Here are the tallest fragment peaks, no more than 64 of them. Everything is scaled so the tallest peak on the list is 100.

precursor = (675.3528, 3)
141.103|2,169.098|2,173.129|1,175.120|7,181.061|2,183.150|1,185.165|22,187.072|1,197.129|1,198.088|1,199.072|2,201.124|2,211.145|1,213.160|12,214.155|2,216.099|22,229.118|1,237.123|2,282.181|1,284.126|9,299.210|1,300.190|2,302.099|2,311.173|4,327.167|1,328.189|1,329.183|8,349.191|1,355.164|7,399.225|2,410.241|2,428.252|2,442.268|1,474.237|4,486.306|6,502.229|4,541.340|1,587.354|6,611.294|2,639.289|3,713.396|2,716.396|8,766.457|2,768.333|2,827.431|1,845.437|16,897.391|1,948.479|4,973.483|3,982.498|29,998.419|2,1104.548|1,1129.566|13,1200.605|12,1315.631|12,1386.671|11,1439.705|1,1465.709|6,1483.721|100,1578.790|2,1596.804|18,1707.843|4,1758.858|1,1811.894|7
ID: VLSQLPADAFHEETPTLR, confident, 99%
Mods: none; Elemental formula: C90H142N24O29; Calculated mass: 2023.0375 Da; Mass error: -0.4 ppm; Explained intensity: 89%; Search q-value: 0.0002; Protein: SPFH domain / Band 7 family protein (SRIMR7_26010, A0ABY3Z5P4); Residues: 425-442
Ion assignments:
y(1)+: 175.120
y(4)+: 486.306
y(5)+: 587.354
y(6)+: 716.396
y(7)+: 845.437
y(8)+: 982.498
y(9)+: 1129.566
y(10)+: 1200.605
y(11)+: 1315.631
y(12)+: 1386.671
y(13)+: 1483.721
y(14)+: 1596.804
y(16)+: 1811.894
b(2)+: 213.160
b(3)+: 300.190
b(4)+: 428.252
b(5)+: 541.340
y(7)-H2O+: 827.431
y(13)-H2O+: 1465.709
y(14)-H2O+: 1578.790
y(15)-NH3+: 1707.843
b(3)-H2O+: 282.181
b(4)-H2O+: 410.241
a(2)+: 185.165
int. PA-CO: 141.103
int. PA: 169.098
int. LS-CO: 173.129
int. LP-CO: 183.150
int. AD: 187.072
int. SQ-H2O: 198.088
int. LS: 201.124
int. LP: 211.145
int. SQ: 216.099
int. PAD: 284.126
int. LSQ-H2O: 311.173
int. LSQ: 329.183
int. PADA: 355.164
int. LSQL: 442.268
int. PADAF: 502.229
int. PADAFH: 639.289

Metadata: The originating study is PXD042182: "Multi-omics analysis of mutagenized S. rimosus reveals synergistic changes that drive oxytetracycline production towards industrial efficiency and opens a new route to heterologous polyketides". Sampled organism(s): Streptomyces rimosus subsp. rimosus. Digestion: trypsin. Spectra were acquired on Q Exactive HF. Processing: isotope clusters collapsed and converted to charge 1; other peaks left as measured.